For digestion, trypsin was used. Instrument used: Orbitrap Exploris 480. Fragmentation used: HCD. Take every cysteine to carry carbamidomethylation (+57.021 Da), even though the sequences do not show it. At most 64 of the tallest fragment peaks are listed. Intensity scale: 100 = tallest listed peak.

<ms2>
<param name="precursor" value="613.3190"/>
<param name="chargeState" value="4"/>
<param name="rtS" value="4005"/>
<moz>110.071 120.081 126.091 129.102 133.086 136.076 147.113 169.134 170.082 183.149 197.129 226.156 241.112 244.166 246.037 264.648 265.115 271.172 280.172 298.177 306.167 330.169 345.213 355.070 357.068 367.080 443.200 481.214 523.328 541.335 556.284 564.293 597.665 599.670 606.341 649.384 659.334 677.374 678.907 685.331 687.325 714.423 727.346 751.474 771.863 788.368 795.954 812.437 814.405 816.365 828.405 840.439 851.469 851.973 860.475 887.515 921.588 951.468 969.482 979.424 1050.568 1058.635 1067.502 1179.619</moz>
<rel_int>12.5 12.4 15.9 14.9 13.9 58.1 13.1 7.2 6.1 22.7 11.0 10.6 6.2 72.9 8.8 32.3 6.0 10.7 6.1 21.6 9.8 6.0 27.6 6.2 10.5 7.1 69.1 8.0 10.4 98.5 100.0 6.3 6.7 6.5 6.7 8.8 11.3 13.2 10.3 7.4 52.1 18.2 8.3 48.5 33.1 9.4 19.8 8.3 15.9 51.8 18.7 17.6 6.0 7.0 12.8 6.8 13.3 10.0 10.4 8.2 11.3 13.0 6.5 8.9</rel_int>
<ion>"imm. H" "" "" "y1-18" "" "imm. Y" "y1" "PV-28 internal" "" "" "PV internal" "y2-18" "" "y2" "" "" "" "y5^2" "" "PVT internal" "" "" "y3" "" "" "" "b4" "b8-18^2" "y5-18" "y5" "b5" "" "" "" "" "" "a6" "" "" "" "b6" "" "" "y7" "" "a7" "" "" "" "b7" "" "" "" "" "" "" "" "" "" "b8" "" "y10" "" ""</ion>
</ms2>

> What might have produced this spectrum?
GRNDLMEYAK(mal)QHGIPIPVTPK (99%)